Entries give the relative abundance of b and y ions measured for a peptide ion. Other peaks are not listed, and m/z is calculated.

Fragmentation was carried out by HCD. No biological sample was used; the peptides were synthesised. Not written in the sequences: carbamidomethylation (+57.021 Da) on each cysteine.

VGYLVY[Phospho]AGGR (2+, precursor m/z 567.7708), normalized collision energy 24
#1 peak 157.097 4 b(2)
#2 peak 175.119 1 y(1)
#3 peak 232.140 3 y(2)
#4 peak 289.162 6 y(3)
#5 peak 320.160 48 b(3)
#6 peak 351.652 4 y(6)^2
#7 peak 360.199 12 y(4)
#8 peak 408.194 26 y(7)^2
#9 peak 433.245 30 b(4)
#10 peak 489.726 29 y(8)^2
#11 peak 518.237 6 y(9)^2
#12 peak 532.313 12 b(5)
#13 peak 603.229 74 y(5)
#14 peak 702.297 100 y(6)
#15 peak 775.343 3 b(6)
#16 peak 815.381 51 y(7)
#17 peak 846.380 2 b(7)
#18 peak 978.444 6 y(8)
#19 peak 1035.466 14 y(9)

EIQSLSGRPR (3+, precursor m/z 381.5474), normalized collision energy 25
#1 peak 175.119 1 y(1)
#2 peak 243.134 3 b(2)
#3 peak 243.151 3 y(4)^2
#4 peak 272.172 3 y(2)
#5 peak 286.667 20 y(5)^2
#6 peak 343.209 14 y(6)^2
#7 peak 386.725 100 y(7)^2
#8 peak 450.754 89 y(8)^2
#9 peak 507.296 3 y(9)^2
#10 peak 572.326 3 y(5)

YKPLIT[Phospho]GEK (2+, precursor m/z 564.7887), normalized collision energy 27
#1 peak 147.113 2 y(1)
#2 peak 292.166 46 b(2)
#3 peak 333.177 2 y(3)
#4 peak 419.210 11 y(7)^2
#5 peak 483.257 4 y(8)^2
#6 peak 514.191 1 y(4)
#7 peak 627.275 1 y(5)
#8 peak 837.412 100 y(7)

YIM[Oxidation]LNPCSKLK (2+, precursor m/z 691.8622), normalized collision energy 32
#1 peak 147.113 11 y(1)
#2 peak 260.197 9 y(2)
#3 peak 277.155 36 b(2)
#4 peak 366.707 2 y(6)^2
#5 peak 388.292 6 y(3)
#6 peak 423.729 2 y(7)^2
#7 peak 424.190 65 b(3)
#8 peak 475.324 9 y(4)
#9 peak 480.271 1 y(8)^2
#10 peak 537.274 7 b(4)
#11 peak 553.788 32 y(9)^2
#12 peak 610.331 15 y(10)^2
#13 peak 635.354 5 y(5)
#14 peak 651.317 7 b(5)
#15 peak 732.407 100 y(6)
#16 peak 846.450 47 y(7)
#17 peak 959.534 47 y(8)
#18 peak 1106.570 37 y(9)
#19 peak 1219.654 1 y(10)
#20 peak 1236.612 2 b(10)